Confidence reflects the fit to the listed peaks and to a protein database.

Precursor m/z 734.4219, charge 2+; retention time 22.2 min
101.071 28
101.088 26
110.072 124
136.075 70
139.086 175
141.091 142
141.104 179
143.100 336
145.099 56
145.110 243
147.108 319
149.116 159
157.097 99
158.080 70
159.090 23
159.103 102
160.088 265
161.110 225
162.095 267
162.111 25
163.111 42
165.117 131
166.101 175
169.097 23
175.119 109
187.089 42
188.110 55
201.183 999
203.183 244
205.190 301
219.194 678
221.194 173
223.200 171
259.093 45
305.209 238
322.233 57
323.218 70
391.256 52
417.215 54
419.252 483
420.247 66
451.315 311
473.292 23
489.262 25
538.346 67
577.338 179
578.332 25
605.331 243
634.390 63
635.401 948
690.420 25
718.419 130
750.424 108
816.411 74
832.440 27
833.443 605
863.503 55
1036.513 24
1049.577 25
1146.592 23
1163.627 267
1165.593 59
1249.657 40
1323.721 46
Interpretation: (itraq8)-NWLDPSK(itraq8) (prob. 0.99)
Modified residues: an iTRAQ 8-plex tag on the N-terminus and an iTRAQ 8-plex tag on K7
Calculated mass: 1466.8343 Da
Bond coverage: 6 of 6
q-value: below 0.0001
Observed mass: 1466.829 Da
Identified fragments:
101.071 28 unassigned
101.088 26 unassigned
110.072 124 unassigned
136.075 70 unassigned
139.086 175 unassigned
141.091 142 unassigned
141.104 179 unassigned
143.100 336 unassigned
145.099 56 unassigned
145.110 243 unassigned
147.108 319 unassigned
149.116 159 unassigned
157.097 99 unassigned
158.080 70 unassigned
159.090 23 imm W
159.103 102 unassigned
160.088 265 unassigned
161.110 225 unassigned
162.095 267 unassigned
162.111 25 unassigned
163.111 42 unassigned
165.117 131 unassigned
166.101 175 unassigned
169.097 23 unassigned
175.119 109 unassigned
187.089 42 unassigned
188.110 55 unassigned
201.183 999 unassigned
203.183 244 unassigned
205.190 301 unassigned
219.194 678 unassigned
221.194 173 unassigned
223.200 171 unassigned
259.093 45 unassigned
305.209 238 intact tag
322.233 57 unassigned
323.218 70 unassigned
391.256 52 a1
417.215 54 unassigned
419.252 483 b1
420.247 66 unassigned
451.315 311 y1
473.292 23 unassigned
489.262 25 unassigned
538.346 67 y2
577.338 179 a2
578.332 25 unassigned
605.331 243 b2
634.390 63 unassigned
635.401 948 y3
690.420 25 a3
718.419 130 b3
750.424 108 y4
816.411 74 b4-17
832.440 27 unassigned
833.443 605 b4
863.503 55 y5
1036.513 24 unassigned
1049.577 25 y6
1146.592 23 unassigned
1163.627 267 unassigned
1165.593 59 unassigned
1249.657 40 unassigned
1323.721 46 unassigned

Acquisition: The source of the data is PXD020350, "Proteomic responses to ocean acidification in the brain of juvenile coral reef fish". The sample was sourced from Acanthochromis polyacanthus. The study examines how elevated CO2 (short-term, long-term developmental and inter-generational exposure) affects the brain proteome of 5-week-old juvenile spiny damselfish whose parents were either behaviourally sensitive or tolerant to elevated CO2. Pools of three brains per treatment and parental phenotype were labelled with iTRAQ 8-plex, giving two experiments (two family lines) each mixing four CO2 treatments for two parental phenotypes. Digestion: trypsin. Analysis was carried out on Q Exactive HF.